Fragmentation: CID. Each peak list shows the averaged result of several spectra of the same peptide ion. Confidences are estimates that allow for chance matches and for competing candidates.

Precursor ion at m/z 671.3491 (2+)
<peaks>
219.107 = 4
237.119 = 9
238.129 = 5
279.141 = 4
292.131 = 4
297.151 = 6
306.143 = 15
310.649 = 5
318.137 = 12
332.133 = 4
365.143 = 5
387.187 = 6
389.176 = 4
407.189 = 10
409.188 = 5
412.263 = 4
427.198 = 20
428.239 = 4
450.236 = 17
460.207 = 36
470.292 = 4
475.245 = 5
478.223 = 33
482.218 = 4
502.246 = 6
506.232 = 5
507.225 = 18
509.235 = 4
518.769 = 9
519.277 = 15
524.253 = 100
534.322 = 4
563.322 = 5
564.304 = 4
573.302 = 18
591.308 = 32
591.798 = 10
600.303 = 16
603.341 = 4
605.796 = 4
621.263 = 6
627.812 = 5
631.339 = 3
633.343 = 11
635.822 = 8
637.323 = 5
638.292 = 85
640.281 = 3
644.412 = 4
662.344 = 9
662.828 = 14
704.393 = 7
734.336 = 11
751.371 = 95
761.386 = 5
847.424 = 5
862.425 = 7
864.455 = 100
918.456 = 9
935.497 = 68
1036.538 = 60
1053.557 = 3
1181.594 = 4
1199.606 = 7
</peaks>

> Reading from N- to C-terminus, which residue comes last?
R, that is, arginine.

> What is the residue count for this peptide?
Length: 12 residues.

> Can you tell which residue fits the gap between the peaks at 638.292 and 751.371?
The two peaks differ by 113.079; this matches leucine or isoleucine (L/I), residue mass 113.084.

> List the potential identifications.
AAYTALLNPHDR (0.99)

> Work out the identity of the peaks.
b3 306.143, b4-H2O 389.176, b4 407.189, y3-H2O 409.188, y3 427.198, a5 450.236, b5-H2O 460.207, b5 478.223, y4-H2O 506.232, y4-NH3 507.225, y9++ 518.769, y4 524.253, b6-H2O 573.302, b6 591.308, y10-NH3++ 591.798, y10++ 600.303, y5-NH3 621.263, y11++ 635.822, y5 638.292, prec-H2O++ 662.344, prec-NH3++ 662.828, b7 704.393, y6-NH3 734.336, y6 751.371, y7-NH3 847.424, y7 864.455, y8-NH3 918.456, y8 935.497, y9 1036.538, y10-H2O 1181.594, y10 1199.606

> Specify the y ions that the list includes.
y3, y4, y5, y6, y7, y8, y9, y10 and y11.